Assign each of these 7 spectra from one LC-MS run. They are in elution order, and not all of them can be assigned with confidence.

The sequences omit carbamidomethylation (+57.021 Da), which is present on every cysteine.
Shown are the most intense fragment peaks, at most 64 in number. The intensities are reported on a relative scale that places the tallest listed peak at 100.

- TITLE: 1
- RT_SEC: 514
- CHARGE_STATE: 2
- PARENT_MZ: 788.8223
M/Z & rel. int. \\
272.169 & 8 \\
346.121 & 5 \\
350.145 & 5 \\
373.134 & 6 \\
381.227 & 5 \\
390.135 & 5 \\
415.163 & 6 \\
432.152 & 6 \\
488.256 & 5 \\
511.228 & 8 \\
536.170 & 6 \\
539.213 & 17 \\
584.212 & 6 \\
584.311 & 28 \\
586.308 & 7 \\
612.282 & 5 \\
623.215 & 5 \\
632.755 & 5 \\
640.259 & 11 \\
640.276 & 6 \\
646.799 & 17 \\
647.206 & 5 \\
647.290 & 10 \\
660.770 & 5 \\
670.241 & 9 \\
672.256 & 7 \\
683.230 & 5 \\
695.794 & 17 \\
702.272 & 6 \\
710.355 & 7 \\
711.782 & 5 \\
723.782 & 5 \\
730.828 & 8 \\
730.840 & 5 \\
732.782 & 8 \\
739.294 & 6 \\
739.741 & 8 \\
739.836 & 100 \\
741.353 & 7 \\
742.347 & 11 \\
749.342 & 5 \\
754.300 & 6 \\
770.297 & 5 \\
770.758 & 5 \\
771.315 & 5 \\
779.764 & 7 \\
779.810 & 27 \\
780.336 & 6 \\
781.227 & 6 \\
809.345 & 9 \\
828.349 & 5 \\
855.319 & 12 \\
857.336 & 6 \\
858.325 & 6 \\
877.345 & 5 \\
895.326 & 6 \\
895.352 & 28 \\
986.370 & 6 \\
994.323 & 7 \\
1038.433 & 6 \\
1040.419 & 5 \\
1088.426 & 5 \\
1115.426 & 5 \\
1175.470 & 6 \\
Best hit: ADAGSHTEGS[+79.9663]PSQPR (near certain)
Chemical formula: C59H94N21O28P
Monoisotopic mass: 1575.6315 Da
Explained intensity: 45%
Taxon: Homo sapiens
Measured neutral mass: 1575.630 Da
Explained peaks: 739.836 -> prec-H3PO4^2+, 895.352 -> b10-H3PO4, 584.311 -> y5, 779.810 -> prec-H2O^2+, 695.794 -> y13^2+, 539.213 -> b6, 646.799 -> y13-H3PO4^2+, 272.169 -> y2, 710.355 -> y7-H3PO4, 1175.470 -> y10, 1038.433 -> y9, 640.276 -> b7

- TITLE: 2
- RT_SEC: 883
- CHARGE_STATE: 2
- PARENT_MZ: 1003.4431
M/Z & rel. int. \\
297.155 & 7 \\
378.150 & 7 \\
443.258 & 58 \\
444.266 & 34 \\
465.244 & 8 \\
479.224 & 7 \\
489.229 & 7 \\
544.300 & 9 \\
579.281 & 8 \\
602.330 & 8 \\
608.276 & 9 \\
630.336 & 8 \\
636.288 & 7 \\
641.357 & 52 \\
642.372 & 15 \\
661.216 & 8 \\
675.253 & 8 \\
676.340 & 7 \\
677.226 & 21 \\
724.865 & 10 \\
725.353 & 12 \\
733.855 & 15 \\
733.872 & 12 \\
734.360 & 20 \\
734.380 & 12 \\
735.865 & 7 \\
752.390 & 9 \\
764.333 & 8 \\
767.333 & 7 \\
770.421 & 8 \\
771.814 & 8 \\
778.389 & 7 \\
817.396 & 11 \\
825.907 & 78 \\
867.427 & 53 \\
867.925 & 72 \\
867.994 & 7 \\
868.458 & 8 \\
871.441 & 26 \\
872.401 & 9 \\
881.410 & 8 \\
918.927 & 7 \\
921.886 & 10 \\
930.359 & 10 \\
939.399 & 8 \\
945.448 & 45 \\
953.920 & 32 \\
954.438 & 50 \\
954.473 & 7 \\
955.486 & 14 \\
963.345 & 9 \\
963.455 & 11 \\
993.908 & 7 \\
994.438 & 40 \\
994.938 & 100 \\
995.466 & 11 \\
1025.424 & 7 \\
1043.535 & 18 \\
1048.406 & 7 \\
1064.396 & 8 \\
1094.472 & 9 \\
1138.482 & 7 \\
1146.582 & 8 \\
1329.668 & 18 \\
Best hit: SST[+79.9663]PSHGQTTATEPTPAQK (toss-up); alternatively S[+79.9663]STPSHGQTTATEPTPAQK (long shot); alternatively SS[+79.9663]TPSHGQTTATEPTPAQK (long shot)
Taxon: Homo sapiens
Measured neutral mass: 2004.872 Da
Explained peaks (top candidate): 994.938 -> prec-NH3^2+, 825.907 -> y16^2+, 867.925 -> y17-H3PO4^2+ 13C, 443.258 -> y4, 867.427 -> y17-H3PO4^2+, 641.357 -> y6, 994.438 -> prec-H2O^2+, 871.441 -> y8, 677.226 -> b6, 1329.668 -> y13, 1043.535 -> y10, 734.380 -> y14^2+ 13C, 725.353 -> y14-NH3^2+, 733.872 -> y14^2+, 817.396 -> y16-NH3^2+, 921.886 -> b18-NH3^2+, 724.865 -> y14-H2O^2+, 752.390 -> y7-H2O, 963.345 -> b9, 544.300 -> y5, 608.276 -> internal PSHGQT, 881.410 -> b18-H3PO4^2+, 764.333 -> b8-H3PO4, 1064.396 -> b10, 954.473 -> prec-H3PO4^2+, 1138.482 -> b12-H3PO4, 297.155 -> internal PAQ

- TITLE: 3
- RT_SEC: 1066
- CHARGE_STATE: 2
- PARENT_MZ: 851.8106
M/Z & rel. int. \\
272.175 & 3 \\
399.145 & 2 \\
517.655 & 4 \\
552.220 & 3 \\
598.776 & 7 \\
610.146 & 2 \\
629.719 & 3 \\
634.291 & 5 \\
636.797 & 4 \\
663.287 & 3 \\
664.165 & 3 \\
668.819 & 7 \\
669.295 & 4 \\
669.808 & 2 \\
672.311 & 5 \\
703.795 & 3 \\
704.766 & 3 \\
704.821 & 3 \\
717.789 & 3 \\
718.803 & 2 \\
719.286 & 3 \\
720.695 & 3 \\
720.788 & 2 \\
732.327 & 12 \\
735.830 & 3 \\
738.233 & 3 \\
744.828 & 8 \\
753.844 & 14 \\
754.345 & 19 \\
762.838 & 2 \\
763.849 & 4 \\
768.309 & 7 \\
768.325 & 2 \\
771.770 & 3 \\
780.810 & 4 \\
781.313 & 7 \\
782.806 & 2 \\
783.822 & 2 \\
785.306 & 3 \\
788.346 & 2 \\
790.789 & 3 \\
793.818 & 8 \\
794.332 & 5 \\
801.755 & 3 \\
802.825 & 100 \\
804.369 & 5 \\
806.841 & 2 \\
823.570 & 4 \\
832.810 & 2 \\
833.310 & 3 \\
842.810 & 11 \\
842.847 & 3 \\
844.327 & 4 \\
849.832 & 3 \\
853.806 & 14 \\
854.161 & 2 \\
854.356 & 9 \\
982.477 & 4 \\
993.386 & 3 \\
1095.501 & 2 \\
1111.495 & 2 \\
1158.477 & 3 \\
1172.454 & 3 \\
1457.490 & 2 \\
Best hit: S[+79.9663]TS[+79.9663]ATDTHHVEMAR (likely); alternatively ST[+79.9663]S[+79.9663]ATDTHHVEMAR (long shot)
Taxon: Homo sapiens
Measured neutral mass: 1701.607 Da
Explained peaks (top candidate): 802.825 -> prec-H3PO4^2+, 842.810 -> prec-H2O^2+, 668.819 -> y12-H3PO4^2+, 598.776 -> y10^2+, 634.291 -> y11^2+, 717.789 -> y12^2+, 1095.501 -> y9, 1457.490 -> b12, 768.325 -> y13^2+

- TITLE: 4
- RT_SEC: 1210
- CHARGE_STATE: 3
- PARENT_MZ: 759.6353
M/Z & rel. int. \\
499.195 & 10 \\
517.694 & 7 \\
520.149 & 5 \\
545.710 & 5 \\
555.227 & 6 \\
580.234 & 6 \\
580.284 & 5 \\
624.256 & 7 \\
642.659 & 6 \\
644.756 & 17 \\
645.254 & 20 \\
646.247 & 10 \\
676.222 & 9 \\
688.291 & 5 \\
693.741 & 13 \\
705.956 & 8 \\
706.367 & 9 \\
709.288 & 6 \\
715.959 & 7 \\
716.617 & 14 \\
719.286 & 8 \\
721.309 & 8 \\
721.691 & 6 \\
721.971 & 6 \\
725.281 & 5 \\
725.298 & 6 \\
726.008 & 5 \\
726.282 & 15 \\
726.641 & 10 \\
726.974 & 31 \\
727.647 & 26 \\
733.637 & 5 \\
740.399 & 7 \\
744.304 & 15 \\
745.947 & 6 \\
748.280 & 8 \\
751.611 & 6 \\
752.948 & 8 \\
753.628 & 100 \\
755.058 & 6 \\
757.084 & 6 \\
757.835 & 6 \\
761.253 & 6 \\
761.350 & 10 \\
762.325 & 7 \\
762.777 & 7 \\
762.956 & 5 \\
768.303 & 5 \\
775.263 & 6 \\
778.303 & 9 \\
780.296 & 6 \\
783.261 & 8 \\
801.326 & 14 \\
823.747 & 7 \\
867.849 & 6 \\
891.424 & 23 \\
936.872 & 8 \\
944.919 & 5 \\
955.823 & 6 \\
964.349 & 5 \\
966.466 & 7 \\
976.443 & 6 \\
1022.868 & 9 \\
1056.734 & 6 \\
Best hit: EYDHMNGSRES[+79.9663]PVDCSVSK (toss-up); alternatively EYDHMNGS[+79.9663]RESPVDCSVSK (long shot)
Measured neutral mass: 2275.884 Da
Explained peaks (top candidate): 753.628 -> prec-H2O^3+, 726.974 -> prec-H3PO4^3+, 891.424 -> y8, 645.254 -> b11-H3PO4^2+ 13C, 644.756 -> b11-H3PO4^2+, 744.304 -> y13^2+, 801.326 -> y14^2+, 716.617 -> y18^3+, 693.741 -> b11^2+, 580.284 -> y5, 964.349 -> b16-NH3^2+

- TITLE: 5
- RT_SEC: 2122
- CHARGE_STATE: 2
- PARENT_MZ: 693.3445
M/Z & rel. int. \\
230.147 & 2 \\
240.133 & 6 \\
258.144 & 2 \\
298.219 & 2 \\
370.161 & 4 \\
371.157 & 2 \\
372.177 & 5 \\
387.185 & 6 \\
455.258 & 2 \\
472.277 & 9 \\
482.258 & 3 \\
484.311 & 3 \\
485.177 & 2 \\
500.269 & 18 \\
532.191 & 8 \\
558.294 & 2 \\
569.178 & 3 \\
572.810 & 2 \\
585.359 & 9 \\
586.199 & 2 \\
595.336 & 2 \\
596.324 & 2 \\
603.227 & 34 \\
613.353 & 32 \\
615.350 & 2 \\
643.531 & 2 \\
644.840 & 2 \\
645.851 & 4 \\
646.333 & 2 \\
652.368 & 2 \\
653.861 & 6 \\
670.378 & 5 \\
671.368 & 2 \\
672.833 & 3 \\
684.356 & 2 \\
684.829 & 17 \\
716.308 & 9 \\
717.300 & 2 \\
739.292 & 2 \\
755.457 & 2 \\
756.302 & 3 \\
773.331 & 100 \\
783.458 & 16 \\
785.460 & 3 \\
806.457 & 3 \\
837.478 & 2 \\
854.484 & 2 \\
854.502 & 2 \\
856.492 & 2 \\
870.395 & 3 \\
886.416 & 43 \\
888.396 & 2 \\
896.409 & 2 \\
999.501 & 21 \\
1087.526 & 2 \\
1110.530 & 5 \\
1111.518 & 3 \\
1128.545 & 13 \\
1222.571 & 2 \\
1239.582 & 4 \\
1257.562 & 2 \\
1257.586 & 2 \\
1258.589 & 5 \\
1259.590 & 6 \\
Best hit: KEELIGIAY[+79.9663]NR (near certain)
Chemical formula: C58H97N16O21P
Monoisotopic mass: 1384.6752 Da
Explained intensity: 83%
Taxon: Homo sapiens
Measured neutral mass: 1384.674 Da
Explained peaks: 773.331 -> y6, 886.416 -> y7, 603.227 -> y4, 613.353 -> b5, 999.501 -> y8, 500.269 -> b4, 684.829 -> prec-NH3^2+, 783.458 -> b7, 1128.545 -> y9, 472.277 -> a4, 716.308 -> y5, 585.359 -> a5, 532.191 -> y3, 240.133 -> b2-H2O, 387.185 -> b3, 372.177 -> internal EEL, 670.378 -> b6, 1110.530 -> y9-H2O, 1239.582 -> y10-H2O, 370.161 -> b3-NH3, 756.302 -> y6-NH3, 482.258 -> b4-H2O, 1111.518 -> y9-NH3, 854.502 -> b8, 652.368 -> b6-H2O, 1257.586 -> y10, 596.324 -> b5-NH3, 485.177 -> internal GIAY[+79.9663], 586.199 -> y4-NH3, 230.147 -> a2, 258.144 -> b2

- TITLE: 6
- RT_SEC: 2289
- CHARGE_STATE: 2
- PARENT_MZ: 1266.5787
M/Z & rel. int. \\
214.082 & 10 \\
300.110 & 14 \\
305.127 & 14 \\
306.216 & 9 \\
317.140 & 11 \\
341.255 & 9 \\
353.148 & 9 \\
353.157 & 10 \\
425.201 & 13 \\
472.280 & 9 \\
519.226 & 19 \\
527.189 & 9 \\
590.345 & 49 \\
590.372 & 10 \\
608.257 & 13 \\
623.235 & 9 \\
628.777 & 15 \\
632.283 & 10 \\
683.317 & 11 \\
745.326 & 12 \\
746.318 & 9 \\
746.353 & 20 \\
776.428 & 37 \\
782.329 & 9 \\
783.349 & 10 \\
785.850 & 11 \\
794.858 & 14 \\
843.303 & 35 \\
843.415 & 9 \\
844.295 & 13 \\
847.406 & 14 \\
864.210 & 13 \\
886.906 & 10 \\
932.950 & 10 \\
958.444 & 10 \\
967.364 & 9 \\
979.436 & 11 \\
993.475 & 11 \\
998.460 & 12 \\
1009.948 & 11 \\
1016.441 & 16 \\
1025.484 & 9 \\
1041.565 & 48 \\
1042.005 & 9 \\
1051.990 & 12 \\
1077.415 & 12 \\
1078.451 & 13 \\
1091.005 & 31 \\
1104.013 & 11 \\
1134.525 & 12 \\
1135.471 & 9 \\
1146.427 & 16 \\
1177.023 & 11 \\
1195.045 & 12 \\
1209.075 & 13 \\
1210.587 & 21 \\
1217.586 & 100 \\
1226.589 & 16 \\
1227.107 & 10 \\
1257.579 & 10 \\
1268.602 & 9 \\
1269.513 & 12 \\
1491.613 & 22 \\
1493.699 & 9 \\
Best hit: HSQPS[+79.9663]PEPHSPTEPPAWGSSIVK (very likely)
Chemical formula: C109H163N30O38P
Monoisotopic mass: 2531.1482 Da
Explained intensity: 43%
Taxon: Homo sapiens
Measured neutral mass: 2531.143 Da
Explained peaks: 1217.586 -> prec-H3PO4^2+, 590.345 -> y6, 1041.565 -> y10, 776.428 -> y7, 843.303 -> b7, 1491.613 -> b13, 519.226 -> b5-H3PO4, 1146.427 -> b10-H2O, 1078.451 -> b20-H2O^2+, 425.201 -> internal PTEP, 745.326 -> b7-H3PO4, 1077.415 -> b9, 979.436 -> b9-H3PO4, 1257.579 -> prec-H2O^2+, 353.157 -> b3, 1135.471 -> b21-NH3^2+, 341.255 -> y3-H2O

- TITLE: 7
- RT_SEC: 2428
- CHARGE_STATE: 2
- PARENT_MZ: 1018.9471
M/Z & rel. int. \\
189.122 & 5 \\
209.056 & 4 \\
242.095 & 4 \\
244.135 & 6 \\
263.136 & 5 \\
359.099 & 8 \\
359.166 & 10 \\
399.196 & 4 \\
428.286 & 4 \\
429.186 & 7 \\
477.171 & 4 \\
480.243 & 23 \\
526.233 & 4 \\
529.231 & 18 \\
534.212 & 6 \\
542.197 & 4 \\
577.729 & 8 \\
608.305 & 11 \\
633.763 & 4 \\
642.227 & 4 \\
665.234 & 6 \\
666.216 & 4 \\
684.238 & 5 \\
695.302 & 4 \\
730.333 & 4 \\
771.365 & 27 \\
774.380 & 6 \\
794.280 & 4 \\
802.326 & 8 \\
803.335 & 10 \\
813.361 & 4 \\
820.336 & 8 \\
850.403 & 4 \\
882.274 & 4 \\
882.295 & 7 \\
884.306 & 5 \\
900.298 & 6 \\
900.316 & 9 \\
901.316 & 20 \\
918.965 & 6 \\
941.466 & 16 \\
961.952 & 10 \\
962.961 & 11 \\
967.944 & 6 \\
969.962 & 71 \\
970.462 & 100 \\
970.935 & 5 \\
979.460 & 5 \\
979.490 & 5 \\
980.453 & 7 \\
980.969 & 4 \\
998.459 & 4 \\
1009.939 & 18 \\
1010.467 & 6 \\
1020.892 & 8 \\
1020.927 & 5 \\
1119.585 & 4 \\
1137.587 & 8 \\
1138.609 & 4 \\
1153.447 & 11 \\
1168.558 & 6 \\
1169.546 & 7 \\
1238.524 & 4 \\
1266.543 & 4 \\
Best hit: RSDS[+79.9663]ASSEPVGIYQGFEK (toss-up); alternatively RSDSAS[+79.9663]SEPVGIYQGFEK (long shot)
Taxon: Homo sapiens
Measured neutral mass: 2035.880 Da
Explained peaks (top candidate): 970.462 -> prec-H3PO4^2+ 13C, 969.962 -> prec-H3PO4^2+, 771.365 -> y6, 480.243 -> y4, 1009.939 -> prec-H2O^2+, 941.466 -> y8, 608.305 -> y5, 1153.447 -> b11, 359.166 -> b3, 900.316 -> b8, 802.326 -> b8-H3PO4, 1137.587 -> y10, 882.295 -> b8-H2O, 1168.558 -> b12-H3PO4, 684.238 -> b6, 1266.543 -> b12, 998.459 -> b10-H3PO4, 730.333 -> b14-H3PO4^2+, 1119.585 -> y10-H2O, 666.216 -> b6-H2O, 633.763 -> b12^2+

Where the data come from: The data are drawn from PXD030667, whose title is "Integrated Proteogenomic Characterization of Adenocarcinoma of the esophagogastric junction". Species of origin: Homo sapiens. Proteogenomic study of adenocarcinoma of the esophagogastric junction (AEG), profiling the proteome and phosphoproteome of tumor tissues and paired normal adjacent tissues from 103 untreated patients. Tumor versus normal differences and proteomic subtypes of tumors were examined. Digested with trypsin. Measurements were performed with autoflex as the instrument.